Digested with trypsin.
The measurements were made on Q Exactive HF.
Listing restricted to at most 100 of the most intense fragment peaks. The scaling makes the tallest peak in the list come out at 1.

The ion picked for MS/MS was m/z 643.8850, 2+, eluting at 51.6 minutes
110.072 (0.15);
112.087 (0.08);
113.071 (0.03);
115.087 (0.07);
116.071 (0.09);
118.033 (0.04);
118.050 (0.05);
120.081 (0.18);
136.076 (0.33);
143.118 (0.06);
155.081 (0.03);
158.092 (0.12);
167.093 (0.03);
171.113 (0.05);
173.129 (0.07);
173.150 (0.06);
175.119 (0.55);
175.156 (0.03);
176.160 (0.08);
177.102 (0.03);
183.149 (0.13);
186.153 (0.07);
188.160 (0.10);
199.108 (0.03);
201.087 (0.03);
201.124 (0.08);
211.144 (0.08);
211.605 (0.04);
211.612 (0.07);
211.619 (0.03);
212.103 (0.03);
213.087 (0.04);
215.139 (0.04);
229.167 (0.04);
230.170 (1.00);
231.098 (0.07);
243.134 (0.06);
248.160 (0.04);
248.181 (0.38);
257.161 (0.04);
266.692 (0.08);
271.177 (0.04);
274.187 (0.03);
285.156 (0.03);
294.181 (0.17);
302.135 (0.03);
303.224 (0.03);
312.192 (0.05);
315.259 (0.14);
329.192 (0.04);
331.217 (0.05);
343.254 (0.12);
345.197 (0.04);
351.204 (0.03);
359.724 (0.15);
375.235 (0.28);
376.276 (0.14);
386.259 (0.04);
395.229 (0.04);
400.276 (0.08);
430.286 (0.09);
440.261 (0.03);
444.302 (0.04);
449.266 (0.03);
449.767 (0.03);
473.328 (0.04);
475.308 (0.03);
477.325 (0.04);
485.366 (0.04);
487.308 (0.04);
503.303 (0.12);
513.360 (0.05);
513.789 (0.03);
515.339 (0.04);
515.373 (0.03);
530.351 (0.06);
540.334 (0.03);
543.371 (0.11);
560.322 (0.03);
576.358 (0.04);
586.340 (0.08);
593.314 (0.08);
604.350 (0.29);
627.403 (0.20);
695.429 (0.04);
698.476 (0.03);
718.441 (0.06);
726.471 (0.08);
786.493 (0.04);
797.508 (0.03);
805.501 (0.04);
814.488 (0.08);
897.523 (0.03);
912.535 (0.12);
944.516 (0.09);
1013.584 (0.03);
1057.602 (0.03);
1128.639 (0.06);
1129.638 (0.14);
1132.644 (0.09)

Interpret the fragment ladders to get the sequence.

From precursor m/z 643.8850 and charge 2+, the neutral mass comes to 1285.755 Da.

From the C-terminus, the y series, with water plus one proton (19.018) as its origin:
y1 175.119: +156.101 = R
y2 274.187: +99.068 = V
y3 375.235: +101.048 = T
y? 944.516: +569.281 = a gap, not read here
From the last y ion up to MH+: 342.25 = L/I with the terminal +229.16

b ladder from the N-terminus, baseline proton = 1.007:
b1 343.254: +342.247 = L/I with the terminal +229.16
b2 400.276: +57.022 = G
b3 513.360: +113.084 = L/I
b4 627.403: +114.043 = N
b5 726.471: +99.068 = V
b6 797.508: +71.037 = A
b7 912.535: +115.027 = D
b8 1013.584: +101.049 = T
Step from the final b ion to the whole peptide (MH+ - H2O): 255.17 = possibly R + V

The peptide that matches is [TMT6plex]-LGLNVADTVR, with a calculated mass of 1285.756 Da. These steps cannot tell L from I.

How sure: 0.99
Peaks accounted for: y1 175.12, y2 274.19, y3 375.24, y9 944.52, b1 343.25, b2 400.28, b3 513.36, b4 627.40, b5 726.47, b6 797.51, b7 912.54, b8 1013.58, y1-NH3 158.09, y2-NH3 257.16, a1 315.26, a3 485.37, a5 698.48, int GLN 285.16, Imm-R-NH3 112.09, intact tag 230.17